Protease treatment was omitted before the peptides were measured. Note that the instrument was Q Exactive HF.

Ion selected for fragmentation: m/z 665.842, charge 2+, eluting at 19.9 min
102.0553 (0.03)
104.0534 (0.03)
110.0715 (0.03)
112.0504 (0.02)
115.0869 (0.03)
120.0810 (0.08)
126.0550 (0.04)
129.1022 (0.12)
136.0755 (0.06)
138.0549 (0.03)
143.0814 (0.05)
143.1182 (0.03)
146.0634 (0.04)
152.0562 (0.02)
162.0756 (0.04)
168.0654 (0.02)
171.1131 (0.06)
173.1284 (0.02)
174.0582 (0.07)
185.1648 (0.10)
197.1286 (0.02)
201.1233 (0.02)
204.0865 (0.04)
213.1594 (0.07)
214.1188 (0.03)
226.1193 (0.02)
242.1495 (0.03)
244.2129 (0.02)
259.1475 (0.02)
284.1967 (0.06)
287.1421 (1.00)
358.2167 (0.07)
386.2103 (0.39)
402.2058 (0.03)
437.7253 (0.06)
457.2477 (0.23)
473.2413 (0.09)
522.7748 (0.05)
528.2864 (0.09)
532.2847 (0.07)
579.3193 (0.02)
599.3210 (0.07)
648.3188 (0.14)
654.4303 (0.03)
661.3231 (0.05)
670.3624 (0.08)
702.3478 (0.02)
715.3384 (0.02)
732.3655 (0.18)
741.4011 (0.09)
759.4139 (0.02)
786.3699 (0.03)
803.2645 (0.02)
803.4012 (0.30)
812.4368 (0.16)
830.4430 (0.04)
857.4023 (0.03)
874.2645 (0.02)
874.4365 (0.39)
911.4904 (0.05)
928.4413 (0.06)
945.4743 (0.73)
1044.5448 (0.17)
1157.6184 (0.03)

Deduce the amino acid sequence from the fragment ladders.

The precursor at m/z 665.842, charge 2+, has a neutral mass of 1329.669 Da.

Here is the y series, read from the C-terminus and starting from water plus a proton (19.018):
y? 532.2847: +513.2669 = a stretch of undetermined residues
y? 661.3231: +129.0384 = E
y? 732.3655: +71.0424 = A
y? 803.4012: +71.0357 = A
y? 874.4365: +71.0353 = A
y? 945.4743: +71.0378 = A
y? 1044.5448: +99.0705 = V
y? 1157.6184: +113.0736 = L/I
MH+ - last y ion: 173.06 = M with the terminal +42.01

The b series is read from the N-terminus and starts from a proton (1.007):
b1 174.0582: +173.0509 = M with the terminal +42.01
b2 287.1421: +113.0839 = L/I
b3 386.2103: +99.0682 = V
b4 457.2477: +71.0374 = A
b5 528.2864: +71.0387 = A
b6 599.3210: +71.0346 = A
b7 670.3624: +71.0414 = A

What the steps support is (ac)-MLVAAAAE[gap 513.2669]; they leave the rest open. Read L as L or I.

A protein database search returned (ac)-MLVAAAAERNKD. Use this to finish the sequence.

Gap 513.2669 -> RNKD (513.266)
Its calculated mass is 1329.671 Da, and the precursor gives 1329.669.

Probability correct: 99%
Annotated peaks:
- 532.28: y4
- 661.32: y5
- 732.37: y6
- 803.40: y7
- 402.21: y7^2
- 874.44: y8
- 437.73: y8^2
- 945.47: y9
- 473.24: y9^2
- 1044.54: y10
- 522.77: y10^2
- 1157.62: y11
- 579.32: y11^2
- 174.06: b1
- 287.14: b2
- 386.21: b3
- 457.25: b4
- 528.29: b5
- 599.32: b6
- 670.36: b7
- 715.34: y6-17
- 786.37: y7-17
- 857.40: y8-17
- 928.44: y9-17
- 146.06: a1
- 259.15: a2
- 358.22: a3
- 115.09: int(AA-28)
- 143.08: int(AA)
- 143.12: int(VA-28)
- 171.11: int(VA)
- 185.16: int(LV-28)
- 213.16: int(LV)
- 214.12: int(AAA)
- 242.15: int(VAA)
- 284.20: int(LVA)
- 102.06: imm(E)
- 104.05: imm(M)